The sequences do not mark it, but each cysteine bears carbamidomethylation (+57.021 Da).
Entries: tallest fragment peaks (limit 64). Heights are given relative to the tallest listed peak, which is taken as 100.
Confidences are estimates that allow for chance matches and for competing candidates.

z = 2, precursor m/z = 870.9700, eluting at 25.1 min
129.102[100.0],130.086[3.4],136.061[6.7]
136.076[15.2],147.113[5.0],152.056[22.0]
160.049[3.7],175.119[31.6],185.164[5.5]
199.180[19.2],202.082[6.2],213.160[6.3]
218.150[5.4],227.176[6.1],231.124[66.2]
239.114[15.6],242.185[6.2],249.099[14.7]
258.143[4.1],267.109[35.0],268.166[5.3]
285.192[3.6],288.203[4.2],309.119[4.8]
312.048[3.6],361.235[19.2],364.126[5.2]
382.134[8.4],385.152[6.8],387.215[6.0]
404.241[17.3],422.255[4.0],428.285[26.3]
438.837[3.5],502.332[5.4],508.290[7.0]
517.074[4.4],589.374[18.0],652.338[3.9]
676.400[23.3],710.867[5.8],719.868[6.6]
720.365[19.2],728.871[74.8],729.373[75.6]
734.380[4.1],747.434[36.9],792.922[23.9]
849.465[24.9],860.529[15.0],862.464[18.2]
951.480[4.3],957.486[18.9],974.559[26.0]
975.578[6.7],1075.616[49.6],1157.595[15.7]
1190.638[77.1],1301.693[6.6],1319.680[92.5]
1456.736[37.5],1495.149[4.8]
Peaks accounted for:
m/z 129.10: a1
m/z 175.12: y1
m/z 199.18: internal-LL-CO
m/z 227.18: internal-LL
m/z 239.11: internal-HE-CO
m/z 249.10: internal-HE-H2O
m/z 267.11: internal-HE
m/z 268.17: b2-NH3
m/z 285.19: b2
m/z 288.20: y2
m/z 364.13: internal-HED-H2O
m/z 382.13: internal-HED
m/z 404.24: b3-H2O
m/z 422.26: b3
m/z 502.33: y4
m/z 589.37: y5
m/z 676.40: y6
m/z 719.87: y13-H2O++
m/z 720.37: y13-NH3++
m/z 728.87: y13++
m/z 729.37: y13++ 13C
m/z 747.43: y7
m/z 792.92: y14++
m/z 860.53: y8
m/z 862.46: p-NH3++
m/z 974.56: y9
m/z 1075.62: y10
m/z 1190.64: y11
m/z 1301.69: y12-H2O
m/z 1319.68: y12
m/z 1456.74: y13
Peptide candidates:
- [Carbamyl]-LKHEDTNLASSTLLR: moderate, 80%
- [Carbamyl]-LKHEDTNLASSTIIR: very weak, 20%
These differ only by I and L, which have the same mass.

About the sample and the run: The sample was sourced from Homo sapiens. For digestion, trypsin was used. Fragmentation by HCD.